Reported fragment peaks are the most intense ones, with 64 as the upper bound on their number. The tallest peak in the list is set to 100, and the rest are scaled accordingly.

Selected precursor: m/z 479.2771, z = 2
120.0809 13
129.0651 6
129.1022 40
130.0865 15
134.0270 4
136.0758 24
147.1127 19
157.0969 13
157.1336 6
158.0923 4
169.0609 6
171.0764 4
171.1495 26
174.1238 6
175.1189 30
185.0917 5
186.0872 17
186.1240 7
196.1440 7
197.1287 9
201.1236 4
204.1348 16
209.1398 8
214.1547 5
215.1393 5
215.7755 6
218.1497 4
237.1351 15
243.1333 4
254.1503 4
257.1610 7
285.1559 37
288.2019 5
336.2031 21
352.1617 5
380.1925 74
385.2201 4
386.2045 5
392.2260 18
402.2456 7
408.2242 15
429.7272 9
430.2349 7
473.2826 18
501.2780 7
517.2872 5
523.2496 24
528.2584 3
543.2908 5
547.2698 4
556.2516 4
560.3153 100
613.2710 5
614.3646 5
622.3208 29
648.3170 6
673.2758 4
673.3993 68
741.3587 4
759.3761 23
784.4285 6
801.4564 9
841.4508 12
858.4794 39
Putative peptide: VGQISANIR - 99%
Modifications: none
Error: -0.7 ppm
Matched intensity: 48%
Cleavages seen: 8 of 8
Observed mass: 956.540 Da
Peak annotations:
129.1022,a2
157.0969,b2
158.0923,y1-NH3
175.1189,y1
186.0872,int. GQ
201.1236,int. IS
257.1610,a3
285.1559,b3
288.2019,y2
385.2201,y3-NH3
386.2045,int. GQIS
392.2260,y7-H2O²⁺
402.2456,y3
473.2826,y4
543.2908,y5-NH3
560.3153,y5
673.3993,y6
784.4285,y7-NH3
801.4564,y7
841.4508,y8-NH3
858.4794,y8

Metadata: The protein sample was treated with trypsin for digestion. Measured on Q Exactive HF (HCD).